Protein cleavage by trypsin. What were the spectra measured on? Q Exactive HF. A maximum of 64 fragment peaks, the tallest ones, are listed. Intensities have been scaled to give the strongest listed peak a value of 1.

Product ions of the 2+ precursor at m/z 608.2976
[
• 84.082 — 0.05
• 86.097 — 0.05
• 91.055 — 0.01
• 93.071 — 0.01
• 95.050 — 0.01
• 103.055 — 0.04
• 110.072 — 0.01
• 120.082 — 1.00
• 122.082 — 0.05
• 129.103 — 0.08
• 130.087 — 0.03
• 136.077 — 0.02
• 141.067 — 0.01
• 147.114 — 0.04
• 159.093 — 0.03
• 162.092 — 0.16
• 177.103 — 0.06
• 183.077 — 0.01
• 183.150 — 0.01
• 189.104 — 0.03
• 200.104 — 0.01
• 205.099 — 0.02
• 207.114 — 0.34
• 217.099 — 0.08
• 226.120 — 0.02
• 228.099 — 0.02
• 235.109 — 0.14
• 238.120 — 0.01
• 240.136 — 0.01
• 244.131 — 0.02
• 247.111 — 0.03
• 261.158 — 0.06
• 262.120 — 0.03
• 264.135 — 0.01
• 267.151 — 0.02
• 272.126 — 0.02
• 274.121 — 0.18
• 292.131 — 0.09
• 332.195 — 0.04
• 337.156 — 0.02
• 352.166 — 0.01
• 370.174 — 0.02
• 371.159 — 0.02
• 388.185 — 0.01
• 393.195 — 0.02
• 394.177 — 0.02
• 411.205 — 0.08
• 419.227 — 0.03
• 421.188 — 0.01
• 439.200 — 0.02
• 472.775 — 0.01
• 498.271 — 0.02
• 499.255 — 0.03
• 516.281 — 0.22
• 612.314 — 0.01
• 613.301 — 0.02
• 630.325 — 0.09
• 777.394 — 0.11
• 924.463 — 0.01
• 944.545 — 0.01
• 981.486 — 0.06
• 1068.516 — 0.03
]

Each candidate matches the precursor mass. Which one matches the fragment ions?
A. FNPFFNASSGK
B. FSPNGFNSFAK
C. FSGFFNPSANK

C, which is FSGFFNPSANK. Matched b and y fragment ions: 3 for A, 4 for B and 13 for C.

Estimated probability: 99%
Assignments: 147.114 is y1; 261.158 is y2; 332.195 is y3; 419.227 is y4; 516.281 is y5; 630.325 is y6; 777.394 is y7; 924.463 is y8; 981.486 is y9; 1068.516 is y10; 235.109 is b2; 292.131 is b3; 439.200 is b4; 129.103 is y1-H2O; 130.087 is y1-NH3; 244.131 is y2-NH3; 498.271 is y5-H2O; 499.255 is y5-NH3; 612.314 is y6-H2O; 613.301 is y6-NH3; 217.099 is b2-H2O; 274.121 is b3-H2O; 421.188 is b4-H2O; 207.114 is a2; 264.135 is a3; 411.205 is a4; 177.103 is internal GF-CO; 205.099 is internal GF; 262.120 is internal FN; 352.166 is internal GFF; 370.174 is internal NPSA; 84.082 is imm K-NH3; 120.082 is imm F